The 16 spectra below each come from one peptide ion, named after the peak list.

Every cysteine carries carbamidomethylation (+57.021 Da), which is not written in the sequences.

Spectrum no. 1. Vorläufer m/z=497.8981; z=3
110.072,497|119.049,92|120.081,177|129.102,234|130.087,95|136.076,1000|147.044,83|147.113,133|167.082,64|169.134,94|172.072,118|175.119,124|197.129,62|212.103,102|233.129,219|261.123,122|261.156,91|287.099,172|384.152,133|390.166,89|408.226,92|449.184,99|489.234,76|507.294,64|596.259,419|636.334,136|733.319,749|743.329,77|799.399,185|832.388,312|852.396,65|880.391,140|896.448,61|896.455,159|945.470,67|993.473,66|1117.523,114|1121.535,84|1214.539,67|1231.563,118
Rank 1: YPNGDIVHFNCR
Certainty: near certain, 99%
Molecular formula: C65H94N20O19S
Calculated mass: 1490.6725 Da
Peak assignments:
110.072,497 immonium H|119.049,92 ?|120.081,177 immonium F|129.102,234 ?|130.087,95 ?|136.076,1000 immonium Y|147.044,83 ?|147.113,133 ?|167.082,64 ?|169.134,94 ?|172.072,118 internal NG|175.119,124 y1|197.129,62 ?|212.103,102 internal PN|233.129,219 a2|261.123,122 b2|261.156,91 ?|287.099,172 internal NGD|384.152,133 internal PNGD|390.166,89 ?|408.226,92 ?|449.184,99 ?|489.234,76 ?|507.294,64 ?|596.259,419 y4|636.334,136 ?|733.319,749 y5|743.329,77 ?|799.399,185 ?|832.388,312 y6|852.396,65 ?|880.391,140 ?|896.448,61 ?|896.455,159 ?|945.470,67 y7|993.473,66 ?|1117.523,114 y9|1121.535,84 ?|1214.539,67 y10-17|1231.563,118 y10

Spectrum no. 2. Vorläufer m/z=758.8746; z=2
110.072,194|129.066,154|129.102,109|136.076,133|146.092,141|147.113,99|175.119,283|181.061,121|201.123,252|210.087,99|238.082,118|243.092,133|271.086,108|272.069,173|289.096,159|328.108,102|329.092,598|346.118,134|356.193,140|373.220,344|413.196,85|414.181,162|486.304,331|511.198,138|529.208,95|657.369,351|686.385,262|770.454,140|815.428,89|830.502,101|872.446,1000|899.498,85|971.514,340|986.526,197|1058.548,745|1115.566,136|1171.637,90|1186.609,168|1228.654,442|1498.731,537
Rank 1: QCGLSVGEAELPTR
Certainty: near certain, 99%
Molecular formula: C62H105N19O23S
Calculated mass: 1515.7351 Da
Peak assignments:
110.072,194 ?|129.066,154 ?|129.102,109 ?|136.076,133 ?|146.092,141 ?|147.113,99 ?|175.119,283 y1|181.061,121 ?|201.123,252 internal LS|210.087,99 ?|238.082,118 ?|243.092,133 ?|271.086,108 b2-18|272.069,173 b2-17|289.096,159 b2|328.108,102 b3-18|329.092,598 b3-17|346.118,134 b3|356.193,140 y3-17|373.220,344 y3|413.196,85 ?|414.181,162 ?|486.304,331 y4|511.198,138 ?|529.208,95 b5-17|657.369,351 ?|686.385,262 y6|770.454,140 ?|815.428,89 y7|830.502,101 ?|872.446,1000 y8|899.498,85 ?|971.514,340 y9|986.526,197 ?|1058.548,745 y10|1115.566,136 ?|1171.637,90 y11|1186.609,168 ?|1228.654,442 y12|1498.731,537 ?

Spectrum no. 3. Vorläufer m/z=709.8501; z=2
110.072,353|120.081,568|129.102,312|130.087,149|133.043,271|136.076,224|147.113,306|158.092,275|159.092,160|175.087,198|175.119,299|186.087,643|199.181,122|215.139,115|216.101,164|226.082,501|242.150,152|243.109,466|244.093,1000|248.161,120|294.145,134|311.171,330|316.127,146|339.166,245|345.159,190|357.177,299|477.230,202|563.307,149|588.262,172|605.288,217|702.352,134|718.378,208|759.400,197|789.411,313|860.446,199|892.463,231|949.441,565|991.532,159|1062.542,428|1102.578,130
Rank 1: ENIICAIQNSEK
Certainty: near certain, 99%
Molecular formula: C58H99N17O22S
Calculated mass: 1417.6871 Da
Peak assignments:
110.072,353 ?|120.081,568 ?|129.102,312 y1-18|130.087,149 y1-17|133.043,271 immonium C(cam)|136.076,224 ?|147.113,306 y1|158.092,275 ?|159.092,160 ?|175.087,198 ?|175.119,299 ?|186.087,643 ?|199.181,122 ?|215.139,115 ?|216.101,164 a2|226.082,501 b2-18|242.150,152 internal IQ|243.109,466 internal QN|244.093,1000 b2|248.161,120 ?|294.145,134 ?|311.171,330 ?|316.127,146 ?|339.166,245 b3-18|345.159,190 internal ICA|357.177,299 b3|477.230,202 y4|563.307,149 ?|588.262,172 y5-17|605.288,217 y5|702.352,134 ?|718.378,208 y6|759.400,197 ?|789.411,313 y7|860.446,199 ?|892.463,231 ?|949.441,565 y8|991.532,159 ?|1062.542,428 ?|1102.578,130 ?

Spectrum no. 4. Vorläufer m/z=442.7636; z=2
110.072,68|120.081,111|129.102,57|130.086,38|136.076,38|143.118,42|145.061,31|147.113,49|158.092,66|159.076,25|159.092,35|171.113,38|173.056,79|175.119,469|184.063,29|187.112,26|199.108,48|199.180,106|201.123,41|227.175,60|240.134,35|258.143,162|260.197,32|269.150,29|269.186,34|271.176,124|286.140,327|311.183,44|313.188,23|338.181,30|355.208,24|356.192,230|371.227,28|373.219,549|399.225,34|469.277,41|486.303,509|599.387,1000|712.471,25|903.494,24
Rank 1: DGILLPTR
Certainty: near certain, 99%
Molecular formula: C39H69N11O12
Calculated mass: 883.5127 Da
Peak assignments:
110.072,68 ?|120.081,111 ?|129.102,57 ?|130.086,38 ?|136.076,38 ?|143.118,42 internal GI-28|145.061,31 a2|147.113,49 ?|158.092,66 y1-17|159.076,25 ?|159.092,35 ?|171.113,38 internal GI|173.056,79 b2|175.119,469 y1|184.063,29 ?|187.112,26 ?|199.108,48 internal PT|199.180,106 internal IL-28|201.123,41 ?|227.175,60 internal IL|240.134,35 ?|258.143,162 a3|260.197,32 ?|269.150,29 ?|269.186,34 ?|271.176,124 ?|286.140,327 b3|311.183,44 ?|313.188,23 ?|338.181,30 ?|355.208,24 y3-18|356.192,230 y3-17|371.227,28 a4|373.219,549 y3|399.225,34 b4|469.277,41 y4-17|486.303,509 y4|599.387,1000 y5|712.471,25 y6|903.494,24 ?

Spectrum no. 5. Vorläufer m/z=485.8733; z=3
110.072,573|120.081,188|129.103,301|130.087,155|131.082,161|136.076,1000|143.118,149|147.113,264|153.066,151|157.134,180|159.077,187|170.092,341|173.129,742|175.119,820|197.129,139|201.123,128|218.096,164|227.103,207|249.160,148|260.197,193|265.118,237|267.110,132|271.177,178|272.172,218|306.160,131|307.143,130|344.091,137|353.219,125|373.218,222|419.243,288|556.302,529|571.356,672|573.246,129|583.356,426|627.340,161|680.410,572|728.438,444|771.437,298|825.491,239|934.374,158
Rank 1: NMLYTMEHECK
Certainty: very likely, 90%
Molecular formula: C60H94N16O20S3
Calculated mass: 1454.5992 Da
Peak assignments:
110.072,573 immonium H|120.081,188 ?|129.103,301 y1-18|130.087,155 y1-17|131.082,161 ?|136.076,1000 immonium Y|143.118,149 ?|147.113,264 y1|153.066,151 ?|157.134,180 ?|159.077,187 ?|170.092,341 ?|173.129,742 ?|175.119,820 ?|197.129,139 ?|201.123,128 ?|218.096,164 a2|227.103,207 ?|249.160,148 ?|260.197,193 ?|265.118,237 ?|267.110,132 ?|271.177,178 ?|272.172,218 ?|306.160,131 ?|307.143,130 y2|344.091,137 ?|353.219,125 ?|373.218,222 ?|419.243,288 ?|556.302,529 ?|571.356,672 ?|573.246,129 y4|583.356,426 ?|627.340,161 ?|680.410,572 ?|728.438,444 ?|771.437,298 ?|825.491,239 ?|934.374,158 y7

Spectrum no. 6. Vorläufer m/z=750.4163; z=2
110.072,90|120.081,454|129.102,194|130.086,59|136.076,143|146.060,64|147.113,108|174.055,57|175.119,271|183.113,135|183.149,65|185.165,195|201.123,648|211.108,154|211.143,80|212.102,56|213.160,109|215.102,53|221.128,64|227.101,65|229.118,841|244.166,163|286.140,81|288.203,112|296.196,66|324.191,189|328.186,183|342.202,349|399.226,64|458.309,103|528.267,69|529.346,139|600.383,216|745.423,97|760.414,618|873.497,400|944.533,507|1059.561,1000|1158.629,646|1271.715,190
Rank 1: EVIVDALCAAAVLR
Certainty: near certain, 99%
Molecular formula: C65H114N18O20S
Calculated mass: 1498.8177 Da
Peak assignments:
110.072,90 ?|120.081,454 ?|129.102,194 ?|130.086,59 ?|136.076,143 ?|146.060,64 ?|147.113,108 ?|174.055,57 ?|175.119,271 y1|183.113,135 ?|183.149,65 ?|185.165,195 internal VI-28|201.123,648 a2|211.108,154 b2-18|211.143,80 ?|212.102,56 ?|213.160,109 internal VI|215.102,53 internal VD|221.128,64 ?|227.101,65 ?|229.118,841 b2|244.166,163 ?|286.140,81 internal VDA|288.203,112 y2|296.196,66 ?|324.191,189 b3-18|328.186,183 internal IVD|342.202,349 b3|399.226,64 internal IVDA|458.309,103 y4|528.267,69 ?|529.346,139 y5|600.383,216 y6|745.423,97 ?|760.414,618 y7|873.497,400 y8|944.533,507 y9|1059.561,1000 y10|1158.629,646 y11|1271.715,190 y12

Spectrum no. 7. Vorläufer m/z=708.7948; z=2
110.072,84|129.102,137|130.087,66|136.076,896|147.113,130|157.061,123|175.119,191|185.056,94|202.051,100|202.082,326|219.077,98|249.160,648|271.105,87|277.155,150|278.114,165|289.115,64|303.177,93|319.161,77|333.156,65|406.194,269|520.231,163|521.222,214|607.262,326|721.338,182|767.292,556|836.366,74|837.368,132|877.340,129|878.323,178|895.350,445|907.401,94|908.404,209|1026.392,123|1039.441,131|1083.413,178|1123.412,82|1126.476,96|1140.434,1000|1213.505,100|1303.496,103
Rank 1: LYGGMQCSGCGAR
Certainty: near certain, 99%
Molecular formula: C55H89N19O19S3
Calculated mass: 1415.5744 Da
Peak assignments:
110.072,84 ?|129.102,137 ?|130.087,66 ?|136.076,896 immonium Y|147.113,130 ?|157.061,123 ?|175.119,191 y1|185.056,94 ?|202.051,100 ?|202.082,326 ?|219.077,98 ?|249.160,648 a2|271.105,87 ?|277.155,150 b2|278.114,165 internal YGG|289.115,64 ?|303.177,93 y3|319.161,77 ?|333.156,65 ?|406.194,269 ?|520.231,163 y5|521.222,214 ?|607.262,326 y6|721.338,182 ?|767.292,556 y7|836.366,74 ?|837.368,132 ?|877.340,129 y8-18|878.323,178 y8-17|895.350,445 y8|907.401,94 ?|908.404,209 ?|1026.392,123 y9|1039.441,131 ?|1083.413,178 y10|1123.412,82 y11-17|1126.476,96 ?|1140.434,1000 y11|1213.505,100 ?|1303.496,103 y12

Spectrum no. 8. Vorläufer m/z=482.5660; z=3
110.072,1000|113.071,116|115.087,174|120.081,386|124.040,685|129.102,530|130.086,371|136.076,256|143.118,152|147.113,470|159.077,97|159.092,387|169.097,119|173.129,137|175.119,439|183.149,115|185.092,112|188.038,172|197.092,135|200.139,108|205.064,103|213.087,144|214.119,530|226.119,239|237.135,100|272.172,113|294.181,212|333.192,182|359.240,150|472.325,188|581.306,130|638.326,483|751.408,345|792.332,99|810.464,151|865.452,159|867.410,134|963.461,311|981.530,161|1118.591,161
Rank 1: GM(ox)TNSEHVQLWK
Certainty: very likely, 90%
Molecular formula: C62H96N18O20S
Calculated mass: 1444.6769 Da
Peak assignments:
110.072,1000 immonium H|113.071,116 ?|115.087,174 ?|120.081,386 ?|124.040,685 ?|129.102,530 y1-18|130.086,371 y1-17|136.076,256 ?|143.118,152 ?|147.113,470 y1|159.077,97 ?|159.092,387 immonium W|169.097,119 ?|173.129,137 ?|175.119,439 ?|183.149,115 ?|185.092,112 ?|188.038,172 ?|197.092,135 ?|200.139,108 ?|205.064,103 b2|213.087,144 ?|214.119,530 ?|226.119,239 ?|237.135,100 ?|272.172,113 ?|294.181,212 ?|333.192,182 y2|359.240,150 ?|472.325,188 ?|581.306,130 ?|638.326,483 ?|751.408,345 ?|792.332,99 ?|810.464,151 y6|865.452,159 ?|867.410,134 ?|963.461,311 ?|981.530,161 ?|1118.591,161 ?

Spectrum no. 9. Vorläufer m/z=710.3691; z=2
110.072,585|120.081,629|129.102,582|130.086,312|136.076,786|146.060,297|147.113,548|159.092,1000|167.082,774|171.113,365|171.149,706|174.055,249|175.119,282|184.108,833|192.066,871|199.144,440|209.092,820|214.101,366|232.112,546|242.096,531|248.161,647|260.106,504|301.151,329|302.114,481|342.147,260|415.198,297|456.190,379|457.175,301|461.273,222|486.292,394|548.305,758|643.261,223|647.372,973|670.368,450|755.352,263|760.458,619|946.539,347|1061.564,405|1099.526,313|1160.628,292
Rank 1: QMVDWIVSNVTK
Certainty: near certain, 99%
Molecular formula: C63H102N16O19S
Calculated mass: 1418.7228 Da
Peak assignments:
110.072,585 ?|120.081,629 ?|129.102,582 y1-18|130.086,312 y1-17|136.076,786 ?|146.060,297 ?|147.113,548 y1|159.092,1000 immonium W|167.082,774 ?|171.113,365 ?|171.149,706 ?|174.055,249 ?|175.119,282 ?|184.108,833 ?|192.066,871 ?|199.144,440 ?|209.092,820 ?|214.101,366 ?|232.112,546 a2|242.096,531 b2-18|248.161,647 y2|260.106,504 b2|301.151,329 internal VSN|302.114,481 internal DW|342.147,260 b3-17|415.198,297 internal DWI|456.190,379 b4-18|457.175,301 b4-17|461.273,222 y4|486.292,394 ?|548.305,758 y5|643.261,223 b5-17|647.372,973 y6|670.368,450 ?|755.352,263 b6-18|760.458,619 y7|946.539,347 y8|1061.564,405 y9|1099.526,313 ?|1160.628,292 y10

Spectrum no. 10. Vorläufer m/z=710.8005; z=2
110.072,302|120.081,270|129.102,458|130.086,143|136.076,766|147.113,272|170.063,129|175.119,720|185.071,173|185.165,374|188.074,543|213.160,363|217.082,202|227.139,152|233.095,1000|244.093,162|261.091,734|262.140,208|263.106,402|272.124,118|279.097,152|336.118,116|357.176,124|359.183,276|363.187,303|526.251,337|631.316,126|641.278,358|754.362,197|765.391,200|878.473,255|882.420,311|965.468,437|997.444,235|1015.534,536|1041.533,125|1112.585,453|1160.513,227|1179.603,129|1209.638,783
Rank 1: MEYDGAIDYTDK
Certainty: near certain, 99%
Molecular formula: C61H89N13O24S
Calculated mass: 1419.5864 Da
Peak assignments:
110.072,302 ?|120.081,270 ?|129.102,458 y1-18|130.086,143 y1-17|136.076,766 immonium Y|147.113,272 y1|170.063,129 ?|175.119,720 ?|185.071,173 ?|185.165,374 ?|188.074,543 ?|213.160,363 ?|217.082,202 ?|227.139,152 ?|233.095,1000 a2|244.093,162 internal DGA|261.091,734 b2|262.140,208 y2|263.106,402 ?|272.124,118 ?|279.097,152 ?|336.118,116 internal YDG|357.176,124 internal DGAI|359.183,276 ?|363.187,303 y3|526.251,337 y4|631.316,126 ?|641.278,358 y5|754.362,197 y6|765.391,200 ?|878.473,255 ?|882.420,311 y8|965.468,437 ?|997.444,235 y9|1015.534,536 ?|1041.533,125 ?|1112.585,453 ?|1160.513,227 y10|1179.603,129 ?|1209.638,783 ?

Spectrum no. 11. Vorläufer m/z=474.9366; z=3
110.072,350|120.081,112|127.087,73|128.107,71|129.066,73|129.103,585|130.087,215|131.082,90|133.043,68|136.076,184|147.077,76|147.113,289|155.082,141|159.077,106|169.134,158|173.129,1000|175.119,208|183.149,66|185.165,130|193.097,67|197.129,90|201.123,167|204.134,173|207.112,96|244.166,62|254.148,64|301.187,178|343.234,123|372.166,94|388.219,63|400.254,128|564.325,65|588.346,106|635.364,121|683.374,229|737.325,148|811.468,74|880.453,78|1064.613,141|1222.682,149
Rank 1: TVSAGPVKPNEPVK
Certainty: very likely, 90%
Molecular formula: C63H107N17O20
Calculated mass: 1421.7878 Da
Peak assignments:
110.072,350 ?|120.081,112 ?|127.087,73 ?|128.107,71 ?|129.066,73 ?|129.103,585 y1-18|130.087,215 y1-17|131.082,90 ?|133.043,68 ?|136.076,184 ?|147.077,76 ?|147.113,289 y1|155.082,141 ?|159.077,106 ?|169.134,158 ?|173.129,1000 a2|175.119,208 ?|183.149,66 ?|185.165,130 ?|193.097,67 ?|197.129,90 ?|201.123,167 b2|204.134,173 ?|207.112,96 ?|244.166,62 ?|254.148,64 internal GPV|301.187,178 ?|343.234,123 y3|372.166,94 ?|388.219,63 ?|400.254,128 ?|564.325,65 ?|588.346,106 ?|635.364,121 ?|683.374,229 y6|737.325,148 ?|811.468,74 y7|880.453,78 ?|1064.613,141 y10|1222.682,149 y12

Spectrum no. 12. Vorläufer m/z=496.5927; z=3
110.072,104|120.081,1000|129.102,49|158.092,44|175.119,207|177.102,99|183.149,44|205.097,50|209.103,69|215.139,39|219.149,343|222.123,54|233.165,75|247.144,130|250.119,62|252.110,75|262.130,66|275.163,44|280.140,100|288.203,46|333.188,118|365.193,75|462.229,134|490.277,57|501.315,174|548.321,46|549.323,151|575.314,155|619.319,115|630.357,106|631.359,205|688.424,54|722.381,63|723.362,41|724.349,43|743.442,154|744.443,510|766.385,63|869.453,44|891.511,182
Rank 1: HAAPIEFFLEGTR
Certainty: near certain, 99%
Molecular formula: C69H102N18O19
Calculated mass: 1486.7569 Da
Peak assignments:
110.072,104 immonium H|120.081,1000 immonium F|129.102,49 ?|158.092,44 y1-17|175.119,207 y1|177.102,99 ?|183.149,44 ?|205.097,50 ?|209.103,69 b2|215.139,39 ?|219.149,343 ?|222.123,54 ?|233.165,75 ?|247.144,130 ?|250.119,62 ?|252.110,75 ?|262.130,66 b3-18|275.163,44 ?|280.140,100 b3|288.203,46 ?|333.188,118 y3|365.193,75 ?|462.229,134 y4|490.277,57 b5|501.315,174 ?|548.321,46 ?|549.323,151 ?|575.314,155 y5|619.319,115 b6|630.357,106 ?|631.359,205 ?|688.424,54 ?|722.381,63 y6|723.362,41 ?|724.349,43 ?|743.442,154 ?|744.443,510 ?|766.385,63 b7|869.453,44 y7|891.511,182 ?

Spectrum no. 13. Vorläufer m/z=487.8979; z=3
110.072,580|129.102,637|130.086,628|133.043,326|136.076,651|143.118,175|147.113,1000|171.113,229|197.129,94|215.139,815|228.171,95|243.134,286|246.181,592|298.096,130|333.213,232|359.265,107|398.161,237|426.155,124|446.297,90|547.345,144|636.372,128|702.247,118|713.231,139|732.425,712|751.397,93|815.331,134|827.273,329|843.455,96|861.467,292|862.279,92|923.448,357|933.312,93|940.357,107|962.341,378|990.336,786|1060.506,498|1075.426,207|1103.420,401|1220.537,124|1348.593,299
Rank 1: LGACHGDDGGYIVK
Certainty: near certain, 99%
Molecular formula: C62H96N18O21S
Calculated mass: 1460.6718 Da
Peak assignments:
110.072,580 immonium H|129.102,637 y1-18|130.086,628 y1-17|133.043,326 immonium C(cam)|136.076,651 immonium Y|143.118,175 a2|147.113,1000 y1|171.113,229 b2|197.129,94 ?|215.139,815 ?|228.171,95 y2-18|243.134,286 ?|246.181,592 y2|298.096,130 internal CH|333.213,232 ?|359.265,107 y3|398.161,237 ?|426.155,124 internal GACH|446.297,90 ?|547.345,144 ?|636.372,128 y6|702.247,118 ?|713.231,139 ?|732.425,712 ?|751.397,93 y7|815.331,134 ?|827.273,329 ?|843.455,96 ?|861.467,292 ?|862.279,92 ?|923.448,357 y9|933.312,93 ?|940.357,107 b10|962.341,378 ?|990.336,786 ?|1060.506,498 y10|1075.426,207 a11|1103.420,401 b11|1220.537,124 y11|1348.593,299 y13

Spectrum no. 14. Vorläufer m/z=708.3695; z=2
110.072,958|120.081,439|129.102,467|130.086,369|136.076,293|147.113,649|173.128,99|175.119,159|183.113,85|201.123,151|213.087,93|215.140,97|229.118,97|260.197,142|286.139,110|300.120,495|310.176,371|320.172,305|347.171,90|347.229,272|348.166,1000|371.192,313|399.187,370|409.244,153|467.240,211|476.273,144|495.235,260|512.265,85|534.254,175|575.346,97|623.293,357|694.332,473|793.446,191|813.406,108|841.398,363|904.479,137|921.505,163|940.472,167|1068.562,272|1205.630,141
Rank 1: (pyro)-QVHFQAFVESLK
Certainty: near certain, 99%
Molecular formula: C67H98N16O18
Calculated mass: 1414.7245 Da
Peak assignments:
110.072,958 immonium H|120.081,439 immonium F|129.102,467 y1-18|130.086,369 y1-17|136.076,293 ?|147.113,649 y1|173.128,99 internal SL-28|175.119,159 ?|183.113,85 a2|201.123,151 internal SL|213.087,93 ?|215.140,97 ?|229.118,97 internal VE|260.197,142 y2|286.139,110 ?|300.120,495 ?|310.176,371 ?|320.172,305 a3|347.171,90 internal FQA|347.229,272 y3|348.166,1000 b3|371.192,313 ?|399.187,370 ?|409.244,153 ?|467.240,211 a4|476.273,144 y4|495.235,260 b4|512.265,85 internal VHFQ|534.254,175 ?|575.346,97 y5|623.293,357 b5|694.332,473 b6|793.446,191 y7|813.406,108 a7|841.398,363 b7|904.479,137 y8-17|921.505,163 y8|940.472,167 b8|1068.562,272 ?|1205.630,141 y10

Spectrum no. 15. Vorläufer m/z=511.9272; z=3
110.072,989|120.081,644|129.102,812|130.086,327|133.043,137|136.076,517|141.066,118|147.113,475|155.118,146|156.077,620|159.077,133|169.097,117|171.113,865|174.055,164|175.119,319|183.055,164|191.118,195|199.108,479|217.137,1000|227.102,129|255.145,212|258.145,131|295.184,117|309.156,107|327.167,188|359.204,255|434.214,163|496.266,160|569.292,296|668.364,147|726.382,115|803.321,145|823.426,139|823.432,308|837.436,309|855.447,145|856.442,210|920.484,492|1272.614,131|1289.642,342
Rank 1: MIYNRPPLNCQK
Certainty: very likely, 90%
Molecular formula: C66H108N20O18S2
Calculated mass: 1532.7592 Da
Peak assignments:
110.072,989 ?|120.081,644 ?|129.102,812 y1-18|130.086,327 y1-17|133.043,137 immonium C(cam)|136.076,517 immonium Y|141.066,118 ?|147.113,475 y1|155.118,146 ?|156.077,620 ?|159.077,133 ?|169.097,117 ?|171.113,865 ?|174.055,164 ?|175.119,319 ?|183.055,164 ?|191.118,195 ?|199.108,479 ?|217.137,1000 a2|227.102,129 ?|255.145,212 ?|258.145,131 y2-17|295.184,117 ?|309.156,107 ?|327.167,188 ?|359.204,255 ?|434.214,163 internal YNR|496.266,160 ?|569.292,296 ?|668.364,147 ?|726.382,115 ?|803.321,145 ?|823.426,139 ?|823.432,308 ?|837.436,309 ?|855.447,145 ?|856.442,210 y7|920.484,492 ?|1272.614,131 y10-17|1289.642,342 y10

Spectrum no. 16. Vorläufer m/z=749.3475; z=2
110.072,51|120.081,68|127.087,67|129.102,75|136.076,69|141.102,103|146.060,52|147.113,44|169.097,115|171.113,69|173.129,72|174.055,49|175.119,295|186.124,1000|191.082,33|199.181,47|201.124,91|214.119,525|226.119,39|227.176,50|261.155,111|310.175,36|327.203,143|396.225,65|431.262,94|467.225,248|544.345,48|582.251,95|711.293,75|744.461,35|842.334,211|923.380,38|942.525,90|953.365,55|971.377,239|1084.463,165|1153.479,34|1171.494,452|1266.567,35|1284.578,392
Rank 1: NVLSLEMEDYER
Certainty: near certain, 99%
Molecular formula: C63H100N16O24S
Calculated mass: 1496.6817 Da
Peak assignments:
110.072,51 ?|120.081,68 ?|127.087,67 ?|129.102,75 ?|136.076,69 immonium Y|141.102,103 ?|146.060,52 ?|147.113,44 ?|169.097,115 ?|171.113,69 ?|173.129,72 internal LS-28|174.055,49 ?|175.119,295 y1|186.124,1000 a2|191.082,33 ?|199.181,47 ?|201.124,91 internal LS|214.119,525 b2|226.119,39 ?|227.176,50 ?|261.155,111 ?|310.175,36 b3-17|327.203,143 b3|396.225,65 b4-18|431.262,94 ?|467.225,248 y3|544.345,48 ?|582.251,95 y4|711.293,75 y5|744.461,35 ?|842.334,211 y6|923.380,38 ?|942.525,90 ?|953.365,55 y7-18|971.377,239 y7|1084.463,165 y8|1153.479,34 y9-18|1171.494,452 y9|1266.567,35 y10-18|1284.578,392 y10

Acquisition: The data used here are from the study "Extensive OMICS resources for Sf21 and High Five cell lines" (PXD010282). The study's record names Spodoptera frugiperda and Trichoplusia ni. The digestion used trypsin. The peak lists were processed by MaxQuant, which moves fragments of known charge to their 1+ m/z.